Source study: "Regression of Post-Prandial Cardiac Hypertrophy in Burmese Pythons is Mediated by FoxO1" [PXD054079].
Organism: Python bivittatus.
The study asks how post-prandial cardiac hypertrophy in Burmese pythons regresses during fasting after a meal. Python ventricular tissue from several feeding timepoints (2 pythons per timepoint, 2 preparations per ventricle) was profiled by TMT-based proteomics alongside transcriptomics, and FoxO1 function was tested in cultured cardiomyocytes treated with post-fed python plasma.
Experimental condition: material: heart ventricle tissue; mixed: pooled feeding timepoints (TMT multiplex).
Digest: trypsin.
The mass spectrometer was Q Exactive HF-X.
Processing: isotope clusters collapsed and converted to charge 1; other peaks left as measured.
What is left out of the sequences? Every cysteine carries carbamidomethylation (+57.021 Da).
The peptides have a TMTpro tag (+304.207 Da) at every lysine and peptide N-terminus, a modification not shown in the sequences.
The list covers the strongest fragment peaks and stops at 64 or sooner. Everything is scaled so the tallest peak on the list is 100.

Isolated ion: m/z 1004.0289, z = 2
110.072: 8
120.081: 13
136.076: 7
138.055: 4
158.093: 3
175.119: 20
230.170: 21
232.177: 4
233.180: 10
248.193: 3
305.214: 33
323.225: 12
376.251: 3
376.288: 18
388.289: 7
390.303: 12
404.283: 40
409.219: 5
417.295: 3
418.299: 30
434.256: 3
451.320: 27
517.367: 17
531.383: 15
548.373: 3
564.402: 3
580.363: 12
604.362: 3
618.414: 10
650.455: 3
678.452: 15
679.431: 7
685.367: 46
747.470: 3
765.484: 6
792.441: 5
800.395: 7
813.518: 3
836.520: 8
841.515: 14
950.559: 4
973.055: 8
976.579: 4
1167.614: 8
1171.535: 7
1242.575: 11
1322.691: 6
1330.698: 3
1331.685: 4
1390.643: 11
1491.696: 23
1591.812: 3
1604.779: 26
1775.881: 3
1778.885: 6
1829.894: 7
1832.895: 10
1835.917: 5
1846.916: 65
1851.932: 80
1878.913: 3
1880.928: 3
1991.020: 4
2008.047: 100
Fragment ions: {"imm. F": 120.081, "imm. Y": 136.076, "y1-NH3": 158.093, "y1": 175.119, "tag ion": 305.214, "a1": 376.288, "b1": 404.283, "y3": 409.219, "b2": 517.367, "b3": 618.414, "y5": 685.367, "b4-H2O": 747.470, "b4": 765.484, "y6": 800.395, "b5": 836.520, "b6": 950.559, "y9": 1171.535, "y10": 1242.575, "b9": 1322.691}
Proposed sequence: VITFANQEDYISFR (confidence 99%)
Elemental formula: C86[13C]7H140N20[15N]2O27; Calculated mass: 2006.0434 Da; Matched intensity: 30%; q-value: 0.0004; Source protein: U3 small nucleolar ribonucleoprotein protein IMP4 (IMP4, A0A9F2QUU0); Taxon: Python bivittatus; Order not shown by the fragments: Q7-E8, Y10-I11, S12-F13